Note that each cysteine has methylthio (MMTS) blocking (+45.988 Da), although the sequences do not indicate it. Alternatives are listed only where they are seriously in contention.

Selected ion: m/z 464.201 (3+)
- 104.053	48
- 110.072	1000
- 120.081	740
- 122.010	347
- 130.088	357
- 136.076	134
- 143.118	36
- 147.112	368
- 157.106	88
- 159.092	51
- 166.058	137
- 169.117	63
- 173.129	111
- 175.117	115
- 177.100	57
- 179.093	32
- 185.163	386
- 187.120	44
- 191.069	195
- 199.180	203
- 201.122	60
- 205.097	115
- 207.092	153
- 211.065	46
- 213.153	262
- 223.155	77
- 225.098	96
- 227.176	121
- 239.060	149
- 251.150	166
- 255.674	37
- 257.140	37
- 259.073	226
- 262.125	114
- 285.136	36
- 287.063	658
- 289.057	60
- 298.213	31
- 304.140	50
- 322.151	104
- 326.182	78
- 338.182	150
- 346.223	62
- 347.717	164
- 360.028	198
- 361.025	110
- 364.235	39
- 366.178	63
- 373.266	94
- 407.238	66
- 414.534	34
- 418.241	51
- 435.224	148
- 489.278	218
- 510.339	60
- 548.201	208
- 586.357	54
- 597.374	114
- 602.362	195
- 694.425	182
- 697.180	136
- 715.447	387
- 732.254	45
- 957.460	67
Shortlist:
* CHFGGCPSHLIK - 99%
PTMs: only the fixed ones; Formula: C59H91N17O14S4; Calculated monoisotopic mass: 1389.5814 Da; Explained intensity: 54%; Bond coverage: 7 of 11; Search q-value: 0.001
Interpreted peaks: 110.072 imm(H) | 120.081 imm(F) | 122.010 a1 | 130.088 y1-NH3 | 147.112 y1 | 199.180 internal-LI-CO | 205.097 internal-FG | 223.155 internal-HL-CO | 225.098 internal-SH | 227.176 internal-LI | 251.150 internal-HL | 255.674 y4++ | 257.140 internal-HF-CO | 285.136 internal-HF | 287.063 b2 | 304.140 internal-PSH-H2O | 322.151 internal-PSH | 338.182 internal-SHL | 347.717 y6++ | 364.235 internal-HLI | 414.534 y11+++ | 510.339 y4 | 597.374 y5 | 694.425 y6 | 697.180 b6 | 957.460 y9

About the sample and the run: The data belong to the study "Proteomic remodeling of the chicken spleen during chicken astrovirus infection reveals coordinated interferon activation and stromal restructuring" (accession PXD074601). The sample was sourced from Gallus gallus. Experimental condition: strain: specific-pathogen-free White Leghorn; material: spleen; time: 4 days post-infection. Proteins were digested with trypsin. Spectra from Q Exactive.